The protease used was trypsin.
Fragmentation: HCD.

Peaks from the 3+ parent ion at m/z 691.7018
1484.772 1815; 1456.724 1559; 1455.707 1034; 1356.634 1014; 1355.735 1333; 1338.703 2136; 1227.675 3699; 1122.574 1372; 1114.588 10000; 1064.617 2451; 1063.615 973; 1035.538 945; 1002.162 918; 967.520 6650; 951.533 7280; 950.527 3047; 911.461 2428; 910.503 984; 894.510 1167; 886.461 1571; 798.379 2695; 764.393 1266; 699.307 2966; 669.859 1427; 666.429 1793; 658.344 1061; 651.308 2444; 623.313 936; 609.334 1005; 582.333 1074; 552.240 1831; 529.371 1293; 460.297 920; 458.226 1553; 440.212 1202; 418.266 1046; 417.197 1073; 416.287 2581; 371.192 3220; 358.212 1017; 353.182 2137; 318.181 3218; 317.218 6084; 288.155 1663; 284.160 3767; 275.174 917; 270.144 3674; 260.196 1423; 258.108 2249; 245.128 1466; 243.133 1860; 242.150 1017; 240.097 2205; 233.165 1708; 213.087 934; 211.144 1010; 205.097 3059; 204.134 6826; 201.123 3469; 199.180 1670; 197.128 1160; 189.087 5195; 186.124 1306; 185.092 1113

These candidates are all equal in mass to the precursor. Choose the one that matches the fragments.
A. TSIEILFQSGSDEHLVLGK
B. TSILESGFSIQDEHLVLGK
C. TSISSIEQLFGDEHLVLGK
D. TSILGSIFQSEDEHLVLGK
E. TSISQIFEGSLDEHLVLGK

The answer is C.

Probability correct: 0.99
Fragment assignments:
204.134	y2
317.218	y3
416.287	y4
529.371	y5
666.429	y6
910.503	y8
967.520	y9
1114.588	y10
1227.675	y11
1355.735	y12
1484.772	y13
886.461	y16(2+)
189.087	b2
186.124	y2-H2O
1338.703	y12-NH3
669.859	y12-NH3(2+)
284.160	b3-H2O
371.192	b4-H2O
458.226	b5-H2O
201.123	int. SI
240.097	int. EQ-H2O
242.150	int. QL
243.133	int. IE
258.108	int. EQ
270.144	int. SIS-H2O
288.155	int. SIS
417.197	int. SSIE
Probably co-isolated: GFILGGALAYTLGK, 2+, precursor 690.90. Ions: b2 205.097, b3 318.181, y4 418.266, y10 950.527, y11 1063.615